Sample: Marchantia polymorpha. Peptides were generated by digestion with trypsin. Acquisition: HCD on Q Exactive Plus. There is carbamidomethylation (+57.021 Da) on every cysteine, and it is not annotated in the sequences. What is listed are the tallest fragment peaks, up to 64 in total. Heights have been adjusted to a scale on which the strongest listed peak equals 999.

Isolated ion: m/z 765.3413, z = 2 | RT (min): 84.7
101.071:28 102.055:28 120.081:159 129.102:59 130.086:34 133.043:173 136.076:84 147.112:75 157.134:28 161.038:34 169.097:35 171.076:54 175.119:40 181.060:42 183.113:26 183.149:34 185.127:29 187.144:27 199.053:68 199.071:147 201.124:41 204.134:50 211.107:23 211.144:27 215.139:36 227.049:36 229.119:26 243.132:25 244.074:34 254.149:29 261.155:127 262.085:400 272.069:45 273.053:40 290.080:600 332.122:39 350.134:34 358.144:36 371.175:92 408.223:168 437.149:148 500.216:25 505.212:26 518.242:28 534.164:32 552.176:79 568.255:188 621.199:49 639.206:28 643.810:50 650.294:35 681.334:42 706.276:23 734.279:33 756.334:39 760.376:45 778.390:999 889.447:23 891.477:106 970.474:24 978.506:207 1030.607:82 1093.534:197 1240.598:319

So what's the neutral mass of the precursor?
The m/z less the proton mass (1.00728), all multiplied by 2, is 1528.668 Da.

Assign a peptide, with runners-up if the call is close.
CEFDSLPLCFGGK
Probability correct: 99%
Could also be: nothing close

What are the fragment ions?
y7 (778.390) | b2 (290.080) | a2 (262.085) | y11 (1240.598) | y9 (978.506) | y10 (1093.534) | y5 (568.255) | a1 (133.043) | y4 (408.223) | imm F (120.081) | b3 (437.149) | y3 (261.155) | y8 (891.477) | int(PLC) (371.175) | b4 (552.176) | y1 (147.112) | y1-18 (129.102) | y2 (204.134) | b5-18 (621.199) | b2-18 (272.069) | y6 (681.334) | int(SL) (201.124) | precursor-18^2+ (756.334) | int(FDS-18) (332.122) | int(LP-28) (183.149) | int(FDS) (350.134) | y1-17 (130.086) | b6-18 (734.279) | b4-18 (534.164) | b5 (639.206) | int(PLCF) (518.242) | imm E (102.055) | int(LP) (211.144) | int(SL-18) (183.113)

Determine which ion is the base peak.
Peak m/z 778.390 -> y7: the last 7 residues (PLCFGGK), charge 1+.